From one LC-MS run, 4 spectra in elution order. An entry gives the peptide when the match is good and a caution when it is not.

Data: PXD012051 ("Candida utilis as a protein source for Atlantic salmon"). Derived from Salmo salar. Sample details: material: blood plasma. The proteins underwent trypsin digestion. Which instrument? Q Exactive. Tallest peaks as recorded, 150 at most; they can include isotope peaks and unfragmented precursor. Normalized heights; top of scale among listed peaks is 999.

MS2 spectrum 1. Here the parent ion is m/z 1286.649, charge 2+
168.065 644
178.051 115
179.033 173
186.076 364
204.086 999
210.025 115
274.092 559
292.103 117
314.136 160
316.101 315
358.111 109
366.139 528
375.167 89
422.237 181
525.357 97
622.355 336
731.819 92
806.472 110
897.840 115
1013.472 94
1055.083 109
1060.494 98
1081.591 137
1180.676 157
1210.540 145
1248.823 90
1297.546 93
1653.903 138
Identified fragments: 422.237 -> y3 +FQK, 622.355 -> y5 +SL, 806.472 -> y7 +AL, 1081.591 -> y9 +FQ, 1180.676 -> y10 +V, 1653.903 -> y14
Assignment: AN(deam)GQFGNTQC(cam)TIVVFQALSLFQK, 0.65; ANGQFGN(deam)TQC(cam)TIVVFQALSLFQK, 0.10; another sequence or form, 0.25

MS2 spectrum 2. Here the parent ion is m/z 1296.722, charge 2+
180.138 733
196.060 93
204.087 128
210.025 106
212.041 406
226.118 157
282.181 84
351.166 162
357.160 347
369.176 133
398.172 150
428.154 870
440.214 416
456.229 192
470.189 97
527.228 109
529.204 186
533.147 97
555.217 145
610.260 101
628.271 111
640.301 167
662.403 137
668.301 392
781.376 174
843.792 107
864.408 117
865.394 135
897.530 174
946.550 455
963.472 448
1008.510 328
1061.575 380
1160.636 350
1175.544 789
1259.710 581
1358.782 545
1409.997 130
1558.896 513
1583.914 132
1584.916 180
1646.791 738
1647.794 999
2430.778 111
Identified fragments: 897.530 -> y8, 1583.914 -> y14, 555.217 -> b5, 668.301 -> b6 +L, 781.376 -> b7 +I, 1008.510 -> b9 +NL, 640.301 -> a6, 1584.916 -> y14 13C
Assignment: NTDSHLINLPFLESLPAILENIK as its M+1 isotope, 0.60; another sequence or form, 0.40

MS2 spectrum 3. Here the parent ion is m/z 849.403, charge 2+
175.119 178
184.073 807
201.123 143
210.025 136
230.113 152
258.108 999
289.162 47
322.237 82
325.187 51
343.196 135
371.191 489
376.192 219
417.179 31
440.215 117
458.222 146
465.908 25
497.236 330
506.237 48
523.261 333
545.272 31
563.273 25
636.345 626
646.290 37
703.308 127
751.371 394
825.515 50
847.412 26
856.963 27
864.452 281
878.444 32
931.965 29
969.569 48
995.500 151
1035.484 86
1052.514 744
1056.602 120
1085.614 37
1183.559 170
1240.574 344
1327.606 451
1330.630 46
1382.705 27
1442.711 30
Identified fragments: 175.119 -> y1 +R, 289.162 -> y2 +N, 376.192 -> y3 +S, 523.261 -> y4 +F, 636.345 -> y5 +I, 751.371 -> y6 +D, 864.452 -> y7 +L, 995.500 -> y8 +M, 1052.514 -> y9 +G, 1183.559 -> y10 +M, 1240.574 -> y11 +G, 1327.606 -> y12 +S, 258.108 -> b2 +(carb)-DV, 371.191 -> b3 +L, 458.222 -> b4 +S, 646.290 -> b6 +GM, 703.308 -> b7 +G, 506.237 -> y4-NH3, 1035.484 -> y9-NH3, 440.215 -> b4-H2O, 497.236 -> b5-H2O, 230.113 -> a2, 343.196 -> a3, 201.123 -> int LS, 417.179 -> int GMLD
Assignment: (carb)-DVLSGMGMLDIFSNR, 0.90
Modifications: carbamylation on the N-terminus | Matched intensity: 81% | Protein's organism: Salmo salar

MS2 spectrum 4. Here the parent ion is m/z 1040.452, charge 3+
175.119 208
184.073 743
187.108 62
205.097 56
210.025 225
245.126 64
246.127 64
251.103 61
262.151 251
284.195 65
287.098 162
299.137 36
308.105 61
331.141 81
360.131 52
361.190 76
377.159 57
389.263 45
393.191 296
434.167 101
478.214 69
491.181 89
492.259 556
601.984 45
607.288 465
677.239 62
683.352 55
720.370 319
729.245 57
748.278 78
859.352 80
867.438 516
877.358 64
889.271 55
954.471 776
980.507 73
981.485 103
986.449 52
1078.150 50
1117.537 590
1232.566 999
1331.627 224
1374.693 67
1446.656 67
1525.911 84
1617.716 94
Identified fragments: 175.119 -> y1 +R, 262.151 -> y2 +S, 393.191 -> y3 +M, 492.259 -> y4 +V, 607.288 -> y5 +D, 720.370 -> y6 +L, 867.438 -> y7 +F, 954.471 -> y8 +S, 1117.537 -> y9 +Y, 1232.566 -> y10 +D, 1331.627 -> y11 +V, 1446.656 -> y12 +D, 1617.716 -> y14 +GN, 677.239 -> b7, 877.358 -> b9 +SL, 245.126 -> y2-NH3, 205.097 -> int GF, 251.103 -> int YS, 287.098 -> int GND, 308.105 -> int FC(cam), 331.141 -> int C(cam)LG, 360.131 -> int MGGN, 434.167 -> int FGND, 478.214 -> int FC(cam)LG
Assignment: DAMGGNMSLFC(cam)LGFGNDVDYSFLDVMSR as its M+1 isotope, 0.98
Modifications: carbamidomethylation on C11 | Matched intensity: 73% | Protein's organism: Salmo salar